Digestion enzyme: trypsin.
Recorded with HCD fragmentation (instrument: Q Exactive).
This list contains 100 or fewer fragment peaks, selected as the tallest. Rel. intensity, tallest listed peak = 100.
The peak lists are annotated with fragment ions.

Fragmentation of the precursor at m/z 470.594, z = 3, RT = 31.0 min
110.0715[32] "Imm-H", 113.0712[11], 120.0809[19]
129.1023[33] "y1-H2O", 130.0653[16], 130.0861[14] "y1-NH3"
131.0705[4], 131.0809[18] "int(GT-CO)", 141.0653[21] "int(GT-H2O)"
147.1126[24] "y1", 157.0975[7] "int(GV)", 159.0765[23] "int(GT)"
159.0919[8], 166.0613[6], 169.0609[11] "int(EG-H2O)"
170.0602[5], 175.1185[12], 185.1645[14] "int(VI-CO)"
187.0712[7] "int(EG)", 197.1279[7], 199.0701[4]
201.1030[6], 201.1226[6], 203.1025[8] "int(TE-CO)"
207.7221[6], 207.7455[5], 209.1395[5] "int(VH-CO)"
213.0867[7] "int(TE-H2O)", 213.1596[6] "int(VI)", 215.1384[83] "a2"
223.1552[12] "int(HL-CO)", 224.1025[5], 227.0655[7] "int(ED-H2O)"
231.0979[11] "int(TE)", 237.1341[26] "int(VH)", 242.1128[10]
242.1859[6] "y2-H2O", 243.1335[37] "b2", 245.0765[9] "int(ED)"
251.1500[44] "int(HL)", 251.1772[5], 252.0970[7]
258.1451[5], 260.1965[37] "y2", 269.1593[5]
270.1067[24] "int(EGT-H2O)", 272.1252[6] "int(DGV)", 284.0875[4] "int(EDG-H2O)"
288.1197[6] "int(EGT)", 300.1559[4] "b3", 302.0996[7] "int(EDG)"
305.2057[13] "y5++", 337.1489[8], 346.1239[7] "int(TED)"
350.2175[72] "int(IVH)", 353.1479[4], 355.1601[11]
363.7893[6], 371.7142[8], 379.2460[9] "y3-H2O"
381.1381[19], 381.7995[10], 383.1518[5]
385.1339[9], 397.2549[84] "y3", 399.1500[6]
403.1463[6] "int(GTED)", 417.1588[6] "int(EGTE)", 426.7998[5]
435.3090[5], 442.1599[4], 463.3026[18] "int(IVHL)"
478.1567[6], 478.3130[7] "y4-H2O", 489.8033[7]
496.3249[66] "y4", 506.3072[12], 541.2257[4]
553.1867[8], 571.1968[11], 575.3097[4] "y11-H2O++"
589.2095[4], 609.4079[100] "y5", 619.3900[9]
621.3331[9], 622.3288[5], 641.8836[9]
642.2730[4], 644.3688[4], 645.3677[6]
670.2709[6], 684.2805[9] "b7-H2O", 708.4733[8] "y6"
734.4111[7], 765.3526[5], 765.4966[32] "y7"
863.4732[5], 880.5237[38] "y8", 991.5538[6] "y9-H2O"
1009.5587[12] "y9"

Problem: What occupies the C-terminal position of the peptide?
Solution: Lysine, K.

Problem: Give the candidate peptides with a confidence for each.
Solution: IEGTEDGVIVHLK [very strong]

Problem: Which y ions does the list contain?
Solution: y1, y2, y3, y4, y5, y6, y7, y8 and y9.